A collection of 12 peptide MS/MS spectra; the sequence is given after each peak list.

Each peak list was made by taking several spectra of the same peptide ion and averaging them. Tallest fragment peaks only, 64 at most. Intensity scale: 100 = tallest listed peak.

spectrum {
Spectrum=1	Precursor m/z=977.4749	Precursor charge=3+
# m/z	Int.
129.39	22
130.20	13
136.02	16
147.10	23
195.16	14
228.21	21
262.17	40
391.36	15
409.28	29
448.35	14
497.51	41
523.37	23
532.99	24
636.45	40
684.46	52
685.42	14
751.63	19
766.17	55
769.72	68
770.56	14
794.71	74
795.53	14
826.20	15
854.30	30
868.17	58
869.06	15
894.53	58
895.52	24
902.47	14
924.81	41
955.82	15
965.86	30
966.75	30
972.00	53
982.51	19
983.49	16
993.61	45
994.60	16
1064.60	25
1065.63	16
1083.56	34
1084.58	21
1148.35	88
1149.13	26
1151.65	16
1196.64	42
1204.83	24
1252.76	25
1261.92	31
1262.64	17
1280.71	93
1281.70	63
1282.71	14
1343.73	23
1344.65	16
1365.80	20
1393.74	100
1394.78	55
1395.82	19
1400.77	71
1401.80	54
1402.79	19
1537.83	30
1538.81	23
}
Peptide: [Acetyl]-AGGAGGRDPLVASEIHGFLTC[Carbamidomethyl]ADLNFDK (0.99)
Ion assignments:
- b15, 1393.74
- b14, 1280.71
- b23^2, 1148.35
- b17^2, 794.71
- y12, 1400.77
- y13^2, 769.72
- b14+i, 1281.70
- b18^2, 868.17
- b10, 894.53
- b16^2, 766.17
- b15+i, 1394.78
- y12+i, 1401.80
- b8, 684.46
- b11, 993.61
- y10, 1196.64
- b11^2, 497.51
- b19^2, 924.81
- y2, 262.17
- y5, 636.45
- y9, 1083.56
- b25^2, 1261.92
- y13, 1537.83
- y3, 409.28
- b12, 1064.60
- b25-18^2, 1252.76
- b24^2, 1204.83
- b12^2, 532.99
- b10+i, 895.52
- y1, 147.10
- y13+i, 1538.81
- y4, 523.37
- y11, 1343.73
- b3, 228.21
- y9+i, 1084.58
- y8, 982.51
- b11+i, 994.60
- y11+i, 1344.65
- b13, 1151.65
- b12+i, 1065.63
- y14^2, 826.20
- b9^2 or y3-18, 391.36
- b8+i, 685.42

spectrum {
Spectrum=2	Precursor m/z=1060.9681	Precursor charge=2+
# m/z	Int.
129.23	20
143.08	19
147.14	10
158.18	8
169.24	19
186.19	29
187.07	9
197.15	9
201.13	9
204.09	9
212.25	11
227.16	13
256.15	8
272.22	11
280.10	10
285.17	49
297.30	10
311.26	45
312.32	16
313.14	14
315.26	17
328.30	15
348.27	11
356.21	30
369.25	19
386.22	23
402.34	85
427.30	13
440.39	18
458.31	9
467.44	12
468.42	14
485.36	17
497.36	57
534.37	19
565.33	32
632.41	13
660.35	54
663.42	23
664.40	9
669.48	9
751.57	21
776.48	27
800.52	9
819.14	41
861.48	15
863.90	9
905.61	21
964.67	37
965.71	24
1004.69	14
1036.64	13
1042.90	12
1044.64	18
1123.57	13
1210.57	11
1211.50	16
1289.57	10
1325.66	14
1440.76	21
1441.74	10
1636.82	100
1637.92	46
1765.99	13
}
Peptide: AVNAEPVDDSSMEIEADSNK (0.98)
Ion assignments:
- y15, 1636.82
- b3, 285.17
- y15+i, 1637.92
- y15^2, 819.14
- b6-17, 565.33
- b4, 356.21
- y7, 776.48
- y6 or b7-18, 663.42
- y13 or b14-18, 1440.76
- y8, 905.61
- y1-18, 129.23
- y5, 534.37
- a2, 143.08
- b5, 485.36
- a4, 328.30
- y12, 1325.66
- b5-17, 468.42
- y10, 1123.57
- y9, 1036.64
- y16, 1765.99
- b5-18, 467.44
- y3, 348.27
- y11, 1210.57
- y1, 147.14

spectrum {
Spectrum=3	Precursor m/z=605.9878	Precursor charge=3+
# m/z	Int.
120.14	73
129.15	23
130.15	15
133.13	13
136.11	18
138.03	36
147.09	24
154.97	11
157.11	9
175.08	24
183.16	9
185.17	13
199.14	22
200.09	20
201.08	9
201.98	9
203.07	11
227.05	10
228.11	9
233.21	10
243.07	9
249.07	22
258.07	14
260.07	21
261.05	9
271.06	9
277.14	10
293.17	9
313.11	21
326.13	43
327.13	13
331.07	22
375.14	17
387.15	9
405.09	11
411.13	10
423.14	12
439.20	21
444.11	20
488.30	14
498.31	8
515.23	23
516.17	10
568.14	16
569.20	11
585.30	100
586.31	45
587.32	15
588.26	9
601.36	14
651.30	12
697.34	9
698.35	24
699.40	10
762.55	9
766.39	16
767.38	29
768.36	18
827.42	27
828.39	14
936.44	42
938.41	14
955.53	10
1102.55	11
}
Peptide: DSQLAAQFQEIPLDLK (0.99)
Ion assignments:
- y5, 585.30
- imm. F, 120.14
- y7, 827.42
- y1, 147.09
- y6, 698.35
- a2, 175.08
- b5, 515.23
- b3, 331.07
- y2, 260.07
- b4, 444.11
- y3, 375.14
- y7+i, 828.39
- y4, 488.30
- y11^2, 651.30
- b2, 203.07
- y9, 1102.55
- y6+i, 699.40
- b5+i, 516.17
- y8, 955.53
- y2-17, 243.07
- y5^2, 293.17

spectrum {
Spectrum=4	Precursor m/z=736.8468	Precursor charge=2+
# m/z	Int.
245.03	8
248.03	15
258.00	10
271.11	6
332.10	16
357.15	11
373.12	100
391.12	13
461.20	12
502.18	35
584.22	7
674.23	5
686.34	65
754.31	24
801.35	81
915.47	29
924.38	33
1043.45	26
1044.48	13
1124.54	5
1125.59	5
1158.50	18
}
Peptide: DAENELDIAEPTR (0.90)
Ion assignments:
- y3, 373.12
- y7, 801.35
- y6, 686.34
- y4, 502.18
- y9, 1043.45
- y9+i, 1044.48
- y2-18, 258.00

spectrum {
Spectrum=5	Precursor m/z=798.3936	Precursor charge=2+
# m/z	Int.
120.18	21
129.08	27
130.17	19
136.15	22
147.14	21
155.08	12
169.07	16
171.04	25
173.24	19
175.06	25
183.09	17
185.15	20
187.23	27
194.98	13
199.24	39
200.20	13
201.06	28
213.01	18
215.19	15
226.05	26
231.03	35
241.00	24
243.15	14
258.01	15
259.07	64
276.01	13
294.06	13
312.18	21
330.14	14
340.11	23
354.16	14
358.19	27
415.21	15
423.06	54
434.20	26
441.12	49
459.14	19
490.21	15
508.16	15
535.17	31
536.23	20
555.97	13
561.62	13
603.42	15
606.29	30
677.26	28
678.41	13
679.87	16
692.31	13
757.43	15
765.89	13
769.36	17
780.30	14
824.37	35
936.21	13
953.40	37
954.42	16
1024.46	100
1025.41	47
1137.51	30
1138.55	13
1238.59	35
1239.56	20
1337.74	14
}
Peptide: EEVTIAEFAATSAEK (0.99)
Ion assignments:
- y10, 1024.46
- b2, 259.07
- b4-18, 441.12
- y10+i, 1025.41
- y9, 953.40
- a2, 231.03
- y12, 1238.59
- y8, 824.37
- y5, 535.17
- y11, 1137.51
- y6, 606.29
- y7, 677.26
- b3, 358.19
- y1-18, 129.08
- y4, 434.20
- b2-18, 241.00
- b3-18, 340.11
- imm. F, 120.18
- y1, 147.14
- y12+i, 1239.56
- b4, 459.14
- y9+i, 954.42
- a3 or y3-17, 330.14
- y13, 1337.74
- y2, 276.01
- y7+i, 678.41
- y11+i, 1138.55

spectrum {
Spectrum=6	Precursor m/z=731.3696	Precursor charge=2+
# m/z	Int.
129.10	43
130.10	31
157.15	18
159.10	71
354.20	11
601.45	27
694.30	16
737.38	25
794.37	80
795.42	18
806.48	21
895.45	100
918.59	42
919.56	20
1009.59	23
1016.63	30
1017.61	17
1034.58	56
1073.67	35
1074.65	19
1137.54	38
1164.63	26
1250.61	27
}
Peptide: DAIEDSTEIVLEK (0.90)
Ion assignments:
- a2, 159.10
- y1-18, 129.10
- y8, 918.59
- b10, 1073.67
- y9-17, 1016.63
- y5, 601.45
- y8+i, 919.56
- b10+i, 1074.65
- y9-17+i, 1017.61

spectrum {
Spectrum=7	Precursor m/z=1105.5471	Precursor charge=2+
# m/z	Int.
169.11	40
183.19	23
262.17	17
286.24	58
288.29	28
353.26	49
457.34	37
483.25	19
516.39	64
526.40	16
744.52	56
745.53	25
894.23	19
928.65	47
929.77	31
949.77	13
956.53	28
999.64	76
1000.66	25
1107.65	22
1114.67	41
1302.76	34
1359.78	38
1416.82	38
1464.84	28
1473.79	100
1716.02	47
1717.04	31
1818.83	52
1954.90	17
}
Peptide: [Acetyl]-AAAPAAGGQGGGGMDAALLDDIIR (0.99)
Ion assignments:
- y15, 1473.79
- y9, 999.64
- y4, 516.39
- y6, 744.52
- b4, 353.26
- y18, 1716.02
- y8, 928.65
- y10, 1114.67
- y14, 1416.82
- y13, 1359.78
- y12, 1302.76
- y18+i, 1717.04
- y8+i, 929.77
- y2, 288.29
- y6+i, 745.53
- y9+i, 1000.66
- y19^2, 894.23
- y21, 1954.90

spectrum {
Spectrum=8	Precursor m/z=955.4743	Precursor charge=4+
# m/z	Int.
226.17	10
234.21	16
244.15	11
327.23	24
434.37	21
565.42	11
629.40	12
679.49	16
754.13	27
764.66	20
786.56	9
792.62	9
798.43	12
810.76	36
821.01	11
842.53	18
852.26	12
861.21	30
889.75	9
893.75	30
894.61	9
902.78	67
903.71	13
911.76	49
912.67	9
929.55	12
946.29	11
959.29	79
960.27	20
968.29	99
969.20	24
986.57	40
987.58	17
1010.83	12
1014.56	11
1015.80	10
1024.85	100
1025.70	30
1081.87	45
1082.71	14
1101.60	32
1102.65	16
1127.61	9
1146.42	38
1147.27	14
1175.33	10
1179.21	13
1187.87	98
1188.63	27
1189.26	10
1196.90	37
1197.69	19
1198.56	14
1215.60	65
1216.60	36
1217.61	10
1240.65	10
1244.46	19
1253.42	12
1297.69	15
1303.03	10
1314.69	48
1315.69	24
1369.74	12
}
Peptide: DLREDGAQEIIEHITTLINETIVNDGSYNMSLSK (0.99)
Ion assignments:
- b18^2, 1024.85
- b17^2, 968.29
- b21-18^2, 1187.87
- b17-18^2, 959.29
- y11, 1215.60
- b16^2, 911.76
- y12, 1314.69
- b19^2, 1081.87
- y9, 986.57
- b20^2, 1146.42
- b21^2, 1196.90
- b14^2, 810.76
- y11+i, 1216.60
- y10, 1101.60
- b15^2, 861.21
- b13^2, 754.13
- y12+i, 1315.69
- y4, 434.37
- b22-18^2, 1244.46
- y7, 842.53
- y9+i, 987.58
- y2, 234.21
- y6, 679.49
- y10+i, 1102.65
- y12-17, 1297.69
- b5, 629.40
- y8, 929.55
- b21^3, 798.43
- b12, 1369.74
- b22^2, 1253.42
- b9, 1014.56
- y5, 565.42
- b23^2, 1303.03
- b11, 1240.65
- b10, 1127.61

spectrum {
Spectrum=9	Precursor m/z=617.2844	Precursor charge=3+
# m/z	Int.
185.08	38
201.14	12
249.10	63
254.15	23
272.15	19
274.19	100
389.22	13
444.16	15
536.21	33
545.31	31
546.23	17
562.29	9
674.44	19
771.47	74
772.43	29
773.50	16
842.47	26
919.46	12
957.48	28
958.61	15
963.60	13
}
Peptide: AASTAAPC[Carbamidomethyl]YDAPEGVDVR (0.90)
Ion assignments:
- y2, 274.19
- y7, 771.47
- y5, 545.31
- y7+i, 772.43
- y9, 957.48
- y8, 842.47
- y6, 674.44
- y9+i, 958.61
- y3, 389.22

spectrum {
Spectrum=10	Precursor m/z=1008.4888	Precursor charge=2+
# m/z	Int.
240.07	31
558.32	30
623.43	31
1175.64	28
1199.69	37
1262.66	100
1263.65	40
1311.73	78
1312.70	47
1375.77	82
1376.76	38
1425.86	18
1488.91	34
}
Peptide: EAAQQIISDELM[Oxidation]LDGNPR (0.90)
Ion assignments:
- y11, 1262.66
- y12, 1375.77
- y11+i, 1263.65
- y12+i, 1376.76
- y13, 1488.91
- b6-18, 623.43
- y5, 558.32
- y10, 1175.64

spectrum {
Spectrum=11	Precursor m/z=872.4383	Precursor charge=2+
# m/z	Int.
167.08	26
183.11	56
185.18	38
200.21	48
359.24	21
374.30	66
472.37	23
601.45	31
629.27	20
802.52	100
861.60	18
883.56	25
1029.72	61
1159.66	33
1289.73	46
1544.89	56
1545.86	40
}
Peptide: AQPSAMENLSNNILGGK (0.90)
Ion assignments:
- y8, 802.52
- y4, 374.30
- y10, 1029.72
- b2-17, 183.11
- y15, 1544.89
- b2, 200.21
- y12, 1289.73
- y15+i, 1545.86
- y6, 601.45

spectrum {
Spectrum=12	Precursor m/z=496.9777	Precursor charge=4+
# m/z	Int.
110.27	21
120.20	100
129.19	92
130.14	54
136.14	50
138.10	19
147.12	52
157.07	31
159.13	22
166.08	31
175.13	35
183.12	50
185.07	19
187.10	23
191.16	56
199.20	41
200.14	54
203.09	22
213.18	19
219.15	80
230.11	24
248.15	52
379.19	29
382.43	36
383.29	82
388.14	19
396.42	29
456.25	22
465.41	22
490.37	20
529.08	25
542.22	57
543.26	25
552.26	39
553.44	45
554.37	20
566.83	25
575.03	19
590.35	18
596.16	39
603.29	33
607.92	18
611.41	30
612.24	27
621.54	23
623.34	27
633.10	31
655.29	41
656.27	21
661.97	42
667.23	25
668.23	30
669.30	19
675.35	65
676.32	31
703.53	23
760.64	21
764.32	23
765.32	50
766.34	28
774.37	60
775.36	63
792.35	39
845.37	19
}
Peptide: AQSDNM[Oxidation]TDKWHIYMTK (0.99)
Ion assignments:
- y4, 542.22
- b2, 200.14
- y1, 147.12
- y2, 248.15
- imm. Y, 136.14
- y10^2, 661.97
- y5, 655.29
- y14^3, 596.16
- y6, 792.35
- y9^2, 611.41
- y3, 379.19
- y4+i, 543.26
- y2-18, 230.11
- b7, 764.32
- imm. W, 159.13
- y5+i, 656.27

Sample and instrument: Sampled organism(s): Zea mays. Which fragmentation method? HCD. Expect fragment mass errors of up to 0.5 m/z.